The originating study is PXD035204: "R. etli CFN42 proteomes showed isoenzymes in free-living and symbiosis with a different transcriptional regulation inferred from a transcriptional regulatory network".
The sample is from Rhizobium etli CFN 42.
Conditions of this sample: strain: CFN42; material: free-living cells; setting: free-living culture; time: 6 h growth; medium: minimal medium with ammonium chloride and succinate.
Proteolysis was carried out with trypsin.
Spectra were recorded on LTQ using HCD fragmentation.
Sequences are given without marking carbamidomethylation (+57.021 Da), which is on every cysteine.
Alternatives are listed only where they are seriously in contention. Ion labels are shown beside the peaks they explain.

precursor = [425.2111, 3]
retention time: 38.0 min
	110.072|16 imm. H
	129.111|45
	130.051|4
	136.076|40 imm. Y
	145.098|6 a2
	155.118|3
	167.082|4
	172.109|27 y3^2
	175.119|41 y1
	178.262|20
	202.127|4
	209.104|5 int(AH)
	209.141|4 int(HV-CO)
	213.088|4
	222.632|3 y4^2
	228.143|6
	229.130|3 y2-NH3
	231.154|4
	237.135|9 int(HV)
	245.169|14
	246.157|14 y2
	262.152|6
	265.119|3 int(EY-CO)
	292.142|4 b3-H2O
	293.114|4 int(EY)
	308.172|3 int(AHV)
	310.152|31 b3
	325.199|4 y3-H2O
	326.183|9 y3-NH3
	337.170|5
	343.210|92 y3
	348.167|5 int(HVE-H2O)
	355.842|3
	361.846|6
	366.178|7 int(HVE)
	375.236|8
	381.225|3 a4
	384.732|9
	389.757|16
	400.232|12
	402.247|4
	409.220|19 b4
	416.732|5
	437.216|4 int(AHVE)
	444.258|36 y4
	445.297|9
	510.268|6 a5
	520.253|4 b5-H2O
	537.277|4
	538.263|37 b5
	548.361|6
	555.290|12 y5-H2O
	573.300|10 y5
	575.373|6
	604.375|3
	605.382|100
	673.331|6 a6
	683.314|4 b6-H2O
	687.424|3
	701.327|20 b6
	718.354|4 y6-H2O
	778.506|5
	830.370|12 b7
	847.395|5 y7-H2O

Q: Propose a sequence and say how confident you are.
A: TAHVEYETPAR
Est. probability: 0.99